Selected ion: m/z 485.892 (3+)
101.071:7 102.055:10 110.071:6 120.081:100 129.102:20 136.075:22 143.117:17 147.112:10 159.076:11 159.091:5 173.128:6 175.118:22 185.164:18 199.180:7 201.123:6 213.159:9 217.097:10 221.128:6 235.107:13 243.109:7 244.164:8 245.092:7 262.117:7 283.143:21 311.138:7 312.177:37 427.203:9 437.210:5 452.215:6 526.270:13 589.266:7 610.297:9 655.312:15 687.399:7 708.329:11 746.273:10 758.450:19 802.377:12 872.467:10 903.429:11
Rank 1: FNQYTFEVDHR 99%
Modifications: none
Backbone bonds with an ion: 8 of 10
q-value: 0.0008
Peptide ends: one end was not made by the enzyme
Annotation:
101.071 7 imm. Q
102.055 10 imm. E
110.071 6 imm. H
120.081 100 imm. F
129.102 20 ?
136.075 22 imm. Y
143.117 17 ?
147.112 10 ?
159.076 11 ?
159.091 5 ?
173.128 6 ?
175.118 22 y1
185.164 18 ?
199.180 7 ?
201.123 6 ?
213.159 9 ?
217.097 10 ?
221.128 6 ?
235.107 13 ?
243.109 7 internal-NQ
244.164 8 ?
245.092 7 b2-NH3
262.117 7 b2
283.143 21 ?
311.138 7 ?
312.177 37 y2
427.203 9 y3
437.210 5 ?
452.215 6 y7²⁺
526.270 13 y4
589.266 7 y9-NH3²⁺
610.297 9 ?
655.312 15 y5
687.399 7 ?
708.329 11 ?
746.273 10 ?
758.450 19 ?
802.377 12 y6
872.467 10 ?
903.429 11 y7

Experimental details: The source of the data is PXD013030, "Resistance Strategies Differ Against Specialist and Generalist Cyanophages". Sample conditions: organism: Synechococcus; treatment: cyanophage infection. Protease for the digest: trypsin. Fragmentation was carried out by HCD, with Q Exactive as the instrument.